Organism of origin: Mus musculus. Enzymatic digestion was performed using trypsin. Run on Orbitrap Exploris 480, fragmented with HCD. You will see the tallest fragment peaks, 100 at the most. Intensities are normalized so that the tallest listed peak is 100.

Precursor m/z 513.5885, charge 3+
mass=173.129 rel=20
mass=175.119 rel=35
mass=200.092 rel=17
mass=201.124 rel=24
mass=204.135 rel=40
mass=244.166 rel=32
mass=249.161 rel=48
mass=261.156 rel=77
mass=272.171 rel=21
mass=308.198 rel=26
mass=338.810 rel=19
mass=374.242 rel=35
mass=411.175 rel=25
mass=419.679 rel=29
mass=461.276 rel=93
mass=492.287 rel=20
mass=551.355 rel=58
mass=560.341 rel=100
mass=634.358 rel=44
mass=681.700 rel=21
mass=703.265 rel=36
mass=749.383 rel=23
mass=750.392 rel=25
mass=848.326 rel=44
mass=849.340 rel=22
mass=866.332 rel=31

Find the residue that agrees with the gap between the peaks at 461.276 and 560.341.
Gap: 99.065 | Match: valine (V) | Residue mass: 99.068

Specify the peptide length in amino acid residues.
Its length is 14 residues.

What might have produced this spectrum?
{"FTHDDSYLVSLGGK": 0.99}

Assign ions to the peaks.
173.129 -> internal-SL-CO, 201.124 -> internal-SL, 204.135 -> y2, 261.156 -> y3, 374.242 -> y4, 461.276 -> y5, 560.341 -> y6, 703.265 -> b6, 848.326 -> b7-H2O, 866.332 -> b7

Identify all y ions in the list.
y2, y3, y4, y5 and y6.